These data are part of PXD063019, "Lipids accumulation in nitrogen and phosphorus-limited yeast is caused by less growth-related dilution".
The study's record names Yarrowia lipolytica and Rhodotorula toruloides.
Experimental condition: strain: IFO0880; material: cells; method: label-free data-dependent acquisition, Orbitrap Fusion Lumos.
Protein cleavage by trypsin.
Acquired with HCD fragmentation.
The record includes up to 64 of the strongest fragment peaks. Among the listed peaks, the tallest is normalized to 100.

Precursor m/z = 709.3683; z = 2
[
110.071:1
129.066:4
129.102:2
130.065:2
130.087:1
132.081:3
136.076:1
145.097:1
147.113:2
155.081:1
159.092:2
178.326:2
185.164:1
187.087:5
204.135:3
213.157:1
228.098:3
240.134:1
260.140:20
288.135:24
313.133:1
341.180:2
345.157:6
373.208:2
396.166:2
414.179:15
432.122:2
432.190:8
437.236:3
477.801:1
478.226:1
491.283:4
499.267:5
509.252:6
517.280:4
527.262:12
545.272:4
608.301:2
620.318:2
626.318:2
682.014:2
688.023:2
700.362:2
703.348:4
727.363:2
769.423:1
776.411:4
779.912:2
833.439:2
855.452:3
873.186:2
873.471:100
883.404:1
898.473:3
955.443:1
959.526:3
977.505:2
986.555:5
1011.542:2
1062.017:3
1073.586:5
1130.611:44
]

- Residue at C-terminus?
  Lysine, symbol K.

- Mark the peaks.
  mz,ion
129.102,y1-H2O
130.087,y1-NH3
147.113,y1
155.081,internal PG
159.092,imm(W)
260.140,a2
288.135,b2
345.157,b3
414.179,b4-H2O
432.190,b4
437.236,y9²⁺
491.283,y5
517.280,a5
527.262,b5-H2O
545.272,b5
700.362,parent-H2O²⁺
776.411,y8
855.452,y9-H2O
873.471,y9
986.555,y10
1073.586,y11
1130.611,y12

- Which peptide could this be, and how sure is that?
    TWGSIPGVEGSVTK, confident